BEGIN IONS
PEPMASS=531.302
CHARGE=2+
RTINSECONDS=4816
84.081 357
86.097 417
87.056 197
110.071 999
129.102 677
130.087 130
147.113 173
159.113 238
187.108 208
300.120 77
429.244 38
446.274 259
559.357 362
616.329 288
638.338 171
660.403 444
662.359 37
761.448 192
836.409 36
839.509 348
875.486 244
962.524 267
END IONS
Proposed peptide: VSNTTLTLGR [0.99]
Explained intensity: 51%; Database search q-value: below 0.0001; From protein: Glycine-glutamate dipeptide porin (opdP, Q88PG7); Protein's organism: Pseudomonas putida; Measured neutral mass: 1060.589 Da
Peak assignments: y6 at 660.403 | L/I immonium at 86.097 | y5 at 559.357 | b6 at 616.329 | y9 at 962.524 | y4 at 446.274 | y8 at 875.486 | a2 at 159.113 | b2 at 187.108 | N immonium at 87.056 | y7 at 761.448 | y4-NH3 at 429.244

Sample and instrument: The sample originates from Pseudomonas putida KT2440. Recorded for this sample: strain: PaW85 (KT2440 isogenic); material: whole cells; genotype: rluA deletion; medium: M9 glucose + casamino acids; time: mid-log phase. Proteins were digested with trypsin. The instrument in this experiment was LTQ Orbitrap XL.